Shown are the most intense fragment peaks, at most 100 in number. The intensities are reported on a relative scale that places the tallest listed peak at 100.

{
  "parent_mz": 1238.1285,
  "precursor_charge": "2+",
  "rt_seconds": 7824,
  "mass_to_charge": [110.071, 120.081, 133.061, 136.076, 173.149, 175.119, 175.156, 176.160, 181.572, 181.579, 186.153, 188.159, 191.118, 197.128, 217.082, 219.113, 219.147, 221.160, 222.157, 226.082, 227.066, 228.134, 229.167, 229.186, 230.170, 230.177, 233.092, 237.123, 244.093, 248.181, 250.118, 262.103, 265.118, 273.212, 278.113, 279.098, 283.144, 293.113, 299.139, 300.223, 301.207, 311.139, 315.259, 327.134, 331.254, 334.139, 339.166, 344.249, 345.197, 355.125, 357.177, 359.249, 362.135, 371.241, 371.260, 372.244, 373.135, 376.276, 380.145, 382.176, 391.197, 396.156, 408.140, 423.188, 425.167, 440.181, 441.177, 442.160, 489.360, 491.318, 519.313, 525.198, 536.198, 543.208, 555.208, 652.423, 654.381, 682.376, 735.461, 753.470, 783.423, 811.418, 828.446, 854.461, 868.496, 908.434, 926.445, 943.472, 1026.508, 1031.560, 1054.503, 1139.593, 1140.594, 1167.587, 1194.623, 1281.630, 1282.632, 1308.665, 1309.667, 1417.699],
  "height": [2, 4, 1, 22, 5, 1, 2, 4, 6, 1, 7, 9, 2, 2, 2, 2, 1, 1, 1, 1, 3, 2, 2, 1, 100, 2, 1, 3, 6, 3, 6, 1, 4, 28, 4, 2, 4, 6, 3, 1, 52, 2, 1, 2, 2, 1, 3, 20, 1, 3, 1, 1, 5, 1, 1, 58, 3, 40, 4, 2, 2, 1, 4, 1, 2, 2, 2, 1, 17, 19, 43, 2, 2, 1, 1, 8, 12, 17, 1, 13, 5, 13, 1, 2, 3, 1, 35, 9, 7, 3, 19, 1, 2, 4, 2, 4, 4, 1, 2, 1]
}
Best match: [TMT6plex]-AAFYEDQINYYDTYIK[TMT6plex]
P(correct): 99%
Other contenders: -
Modifications: a TMT 6/10/11-plex tag on the N-terminus and a TMT 6/10/11-plex tag on K16
Chemical formula: C111[13C]8H169N21[15N]2O34
Monoisotopic mass: 2474.2411 Da
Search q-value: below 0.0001
Protein match: Ras GTPase-activating-like protein IQGAP2 (Iqgap2, Q3UQ44)
Protein positions: 1432-1447
Taxon: Mus musculus
Observed mass: 2474.242 Da
Order not shown by the fragments: none
Explained peaks: 376.276 = y1; 489.360 = y2; 652.423 = y3; 753.470 = y4; 868.496 = y5; 1031.560 = y6; 1194.623 = y7; 1308.665 = y8; 301.207 = b1; 372.244 = b2; 519.313 = b3; 682.376 = b4; 811.418 = b5; 926.445 = b6; 1054.503 = b7; 1167.587 = b8; 1281.630 = b9; 359.249 = y1-NH3; 735.461 = y4-H2O; 908.434 = b6-H2O; 273.212 = a1; 344.249 = a2; 491.318 = a3; 654.381 = a4; 783.423 = a5; 1026.508 = a7; 1139.593 = a8; 191.118 = int AF-CO; 217.082 = int DT; 219.113 = int AF; 228.134 = int IN; 237.123 = int TY-CO; 244.093 = int DQ; 250.118 = int NY-CO; 265.118 = int TY; 278.113 = int NY; 279.098 = int YD; 283.144 = int FY-CO; 293.113 = int YE; 299.139 = int YY-CO; 311.139 = int FY; 327.134 = int YY; 355.125 = int EDQ-H2O; 357.177 = int DQI; 362.135 = int YDT-H2O; 373.135 = int EDQ; 380.145 = int YDT; 382.176 = int AFY; 391.197 = int INY; 408.140 = int YED; 440.181 = int FYE; 441.177 = int NYY; 442.160 = int YYD; 536.198 = int YEDQ; 543.208 = int YYDT; 555.208 = int FYED; 120.081 = imm F; 136.076 = imm Y; 230.170 = cleaved tag; 1140.594 = a8+i; 1282.632 = b9+i; 1309.667 = y8+i

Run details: The sample was sourced from Mus musculus. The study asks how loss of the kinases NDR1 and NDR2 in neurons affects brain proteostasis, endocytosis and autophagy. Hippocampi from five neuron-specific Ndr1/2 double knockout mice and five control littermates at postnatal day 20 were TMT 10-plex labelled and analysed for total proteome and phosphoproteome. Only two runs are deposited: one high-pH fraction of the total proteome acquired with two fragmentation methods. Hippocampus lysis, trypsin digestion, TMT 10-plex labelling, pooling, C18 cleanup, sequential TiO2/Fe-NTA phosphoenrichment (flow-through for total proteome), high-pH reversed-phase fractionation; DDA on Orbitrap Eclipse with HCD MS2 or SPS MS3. Conditions of this sample: strain: C57BL/6J background; material: hippocampus; time: postnatal day 20; extract: total proteome (phospho-enrichment flow-through), high-pH reversed-phase fraction; tmt mix: 5 control and 5 Ndr1/2 double knockout hippocampi; fraction: high-pH fraction 4. Enzymatic digestion was performed using trypsin. The instrument in this experiment was Orbitrap Eclipse; ions were fragmented by HCD.